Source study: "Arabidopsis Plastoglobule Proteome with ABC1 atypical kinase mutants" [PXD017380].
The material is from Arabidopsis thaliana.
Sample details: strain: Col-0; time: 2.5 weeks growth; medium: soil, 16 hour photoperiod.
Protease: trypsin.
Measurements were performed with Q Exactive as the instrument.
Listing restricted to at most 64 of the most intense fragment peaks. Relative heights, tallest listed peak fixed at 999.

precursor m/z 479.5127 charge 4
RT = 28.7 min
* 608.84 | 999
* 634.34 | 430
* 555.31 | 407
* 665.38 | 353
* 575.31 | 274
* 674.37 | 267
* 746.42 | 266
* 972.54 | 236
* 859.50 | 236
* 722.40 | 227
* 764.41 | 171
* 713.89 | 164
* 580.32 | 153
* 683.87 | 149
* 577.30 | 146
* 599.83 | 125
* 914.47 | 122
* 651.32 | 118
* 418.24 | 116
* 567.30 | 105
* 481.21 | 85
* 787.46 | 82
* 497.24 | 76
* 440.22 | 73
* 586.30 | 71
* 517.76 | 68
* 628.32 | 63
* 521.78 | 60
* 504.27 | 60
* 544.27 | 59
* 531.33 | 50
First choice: ALESANLGGDKLNTIDKR [good]
Modified residues: none; Calculated mass: 1914.0171 Da; Error: +2.4 ppm; Backbone bonds with an ion: 8 of 17; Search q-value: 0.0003
Peak identities:
* 608.84 | 999 y(11)(2+)
* 634.34 | 430 ?
* 555.31 | 407 ?
* 665.38 | 353 y(12)(2+)
* 575.31 | 274 ?
* 674.37 | 267 ?
* 746.42 | 266 y(6)
* 972.54 | 236 ?
* 859.50 | 236 y(7)
* 722.40 | 227 y(13)(2+)
* 764.41 | 171 ?
* 713.89 | 164 y(13)-17(2+)
* 580.32 | 153 y(10)(2+)
* 683.87 | 149 ?
* 577.30 | 146 ?
* 599.83 | 125 y(11)-18(2+)
* 914.47 | 122 ?
* 651.32 | 118 ?
* 418.24 | 116 y(3)
* 567.30 | 105 ?
* 481.21 | 85 ?
* 787.46 | 82 ?
* 497.24 | 76 ?
* 440.22 | 73 ?
* 586.30 | 71 ?
* 517.76 | 68 ?
* 628.32 | 63 ?
* 521.78 | 60 ?
* 504.27 | 60 ?
* 544.27 | 59 ?
* 531.33 | 50 y(4)
Likely co-fragmented peptide: AVSAHNALVAEVEK/3 at m/z 479.93, with 504.27: y(4), 575.31: y(5), 651.32: b(7), 674.37: y(6), 764.41: b(8), 787.46: y(7), 972.54: y(9)